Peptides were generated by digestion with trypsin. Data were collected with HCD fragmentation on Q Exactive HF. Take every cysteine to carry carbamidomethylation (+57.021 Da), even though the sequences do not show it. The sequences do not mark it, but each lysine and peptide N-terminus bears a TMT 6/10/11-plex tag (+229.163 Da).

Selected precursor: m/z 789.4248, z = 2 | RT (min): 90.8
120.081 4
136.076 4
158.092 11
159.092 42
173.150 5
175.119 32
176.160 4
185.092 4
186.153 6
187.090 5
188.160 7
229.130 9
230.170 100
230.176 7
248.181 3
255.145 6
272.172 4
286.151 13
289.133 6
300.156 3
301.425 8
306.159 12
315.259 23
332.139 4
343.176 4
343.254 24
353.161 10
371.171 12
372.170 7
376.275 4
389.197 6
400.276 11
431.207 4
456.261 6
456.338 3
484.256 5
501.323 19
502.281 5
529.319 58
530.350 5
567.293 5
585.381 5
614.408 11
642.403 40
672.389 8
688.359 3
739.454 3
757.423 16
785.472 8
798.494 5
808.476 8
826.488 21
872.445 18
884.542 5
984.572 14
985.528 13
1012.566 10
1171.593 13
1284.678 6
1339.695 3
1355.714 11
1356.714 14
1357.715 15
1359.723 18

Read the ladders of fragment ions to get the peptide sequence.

A precursor at m/z 789.4248 with charge 2+ means a neutral mass of 1576.835 Da.

b series, reading in from the N-terminus, initial value a proton (1.007):
b1 343.254: +342.247 = L/I with the terminal +229.16
b2 400.276: +57.022 = G
b3 529.319: +129.043 = E
b4 642.403: +113.084 = L/I
b5 739.454: +97.051 = P
b6 826.488: +87.034 = S
b7 1012.566: +186.078 = W
From the final b ion to the whole peptide (MH+ minus water): 547.27 = a gap, left open

Result: LGELPSW[gap 547.27], incomplete where a mass is shown. I and L are not distinguished.

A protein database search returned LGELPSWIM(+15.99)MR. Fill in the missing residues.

547.27 Da is IM(+15.99)MR, whose residues add up to 547.261.
Total: 1576.831 Da calculated, 1576.835 Da from the precursor.

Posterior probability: 99%
Fragment assignments:
* 175.12 = y1
* 306.16 = y2
* 343.25 = b1
* 400.28 = b2
* 529.32 = b3
* 642.40 = b4
* 739.45 = b5
* 826.49 = b6
* 1012.57 = b7
* 158.09 = y1-NH3
* 289.13 = y2-NH3
* 389.20 = y3-CH4SO
* 502.28 = y4-CH4SO
* 688.36 = y5-CH4SO
* 872.45 = y7-CH4SO
* 985.53 = y8-CH4SO
* 1171.59 = y10-CH4SO
* 808.48 = b6-H2O
* 315.26 = a1
* 501.32 = a3
* 614.41 = a4
* 798.49 = a6
* 984.57 = a7
* 757.42 = parent-CH4SO(2+)
* 185.09 = int PS
* 300.16 = int GEL
* 353.16 = int PSW-H2O
* 371.17 = int PSW
* 484.26 = int LPSW
* 159.09 = immonium W
* 230.17 = whole tag